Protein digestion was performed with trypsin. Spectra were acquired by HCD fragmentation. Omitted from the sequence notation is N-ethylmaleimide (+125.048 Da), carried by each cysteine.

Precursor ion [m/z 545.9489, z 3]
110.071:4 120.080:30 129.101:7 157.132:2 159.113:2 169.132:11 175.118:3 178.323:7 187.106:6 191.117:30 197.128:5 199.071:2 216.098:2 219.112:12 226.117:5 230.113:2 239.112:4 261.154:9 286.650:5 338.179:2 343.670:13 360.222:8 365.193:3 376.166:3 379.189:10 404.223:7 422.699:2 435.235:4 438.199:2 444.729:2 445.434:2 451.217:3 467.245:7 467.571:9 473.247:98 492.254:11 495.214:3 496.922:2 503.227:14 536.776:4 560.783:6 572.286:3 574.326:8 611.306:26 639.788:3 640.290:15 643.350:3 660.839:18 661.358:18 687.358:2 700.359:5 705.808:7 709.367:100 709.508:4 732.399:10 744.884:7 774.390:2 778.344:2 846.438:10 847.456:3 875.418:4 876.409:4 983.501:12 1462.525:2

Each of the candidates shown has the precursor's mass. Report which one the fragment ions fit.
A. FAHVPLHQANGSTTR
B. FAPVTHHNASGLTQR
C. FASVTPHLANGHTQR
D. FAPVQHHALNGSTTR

Option B, FAPVTHHNASGLTQR. Count of matched b and y ions: 4 for A, 14 for B, 5 for C and 7 for D.

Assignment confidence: 99%
Assigned peaks: 110.071 immonium H, 120.080 immonium F, 169.132 internal-PV-CO, 175.118 y1, 191.117 a2, 197.128 internal-PV, 216.098 internal-ASG, 219.112 b2, 230.113 internal-TQ, 239.112 internal-TH, 338.179 internal-VTH, 404.223 y3, 435.235 internal-PVTH, 473.247 y13³⁺, 492.254 y9²⁺, 496.922 y14³⁺, 560.783 y10²⁺, 574.326 y5, 611.306 y11²⁺, 643.350 y6-H2O, 660.839 y12²⁺, 661.358 y6, 700.359 y13-H2O²⁺, 709.367 y13²⁺, 732.399 y7, 744.884 y14²⁺, 846.438 y8, 983.501 y9